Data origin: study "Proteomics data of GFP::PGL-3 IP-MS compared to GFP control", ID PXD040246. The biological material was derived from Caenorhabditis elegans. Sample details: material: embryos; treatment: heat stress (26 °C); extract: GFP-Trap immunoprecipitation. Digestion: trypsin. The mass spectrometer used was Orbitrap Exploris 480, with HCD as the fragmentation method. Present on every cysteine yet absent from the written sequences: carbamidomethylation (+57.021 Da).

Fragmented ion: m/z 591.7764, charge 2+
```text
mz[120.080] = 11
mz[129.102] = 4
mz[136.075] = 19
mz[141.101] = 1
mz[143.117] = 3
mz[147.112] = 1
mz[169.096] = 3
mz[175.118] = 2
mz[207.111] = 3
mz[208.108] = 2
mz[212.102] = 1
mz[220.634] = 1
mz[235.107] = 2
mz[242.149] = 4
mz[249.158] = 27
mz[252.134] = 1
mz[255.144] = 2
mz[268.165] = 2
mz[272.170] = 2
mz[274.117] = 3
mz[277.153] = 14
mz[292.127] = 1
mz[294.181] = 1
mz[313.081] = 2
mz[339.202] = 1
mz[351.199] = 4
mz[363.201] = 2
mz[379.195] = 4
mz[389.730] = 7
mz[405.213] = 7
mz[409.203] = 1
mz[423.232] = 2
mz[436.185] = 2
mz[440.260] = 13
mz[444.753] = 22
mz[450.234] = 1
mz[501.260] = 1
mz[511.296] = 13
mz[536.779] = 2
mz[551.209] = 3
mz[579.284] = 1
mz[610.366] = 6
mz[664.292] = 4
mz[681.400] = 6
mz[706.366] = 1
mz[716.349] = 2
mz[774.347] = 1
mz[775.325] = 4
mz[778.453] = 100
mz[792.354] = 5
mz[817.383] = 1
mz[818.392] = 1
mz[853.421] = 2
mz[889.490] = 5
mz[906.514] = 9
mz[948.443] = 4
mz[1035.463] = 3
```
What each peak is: y1 = 147.112; y3 = 436.185; y4 = 551.209; y5 = 664.292; y6 = 792.354; y8 = 948.443; y9 = 1035.463; b2 = 235.107; b3 = 292.127; y1-H2O = 129.102; y6-H2O = 774.347; y6-NH3 = 775.325; b3-H2O = 274.117; a2 = 207.111; Imm-F = 120.080
Best hit: FSGVQLDCEK (90%)
Modified residues: only the fixed ones | Molecular formula: C50H79N13O18S | Theoretical neutral mass: 1181.5387 Da | Precursor mass error: -0.4 ppm | Explained intensity: 14% | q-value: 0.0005 | Species: Caenorhabditis elegans | Stretches of unproven order: C8-E9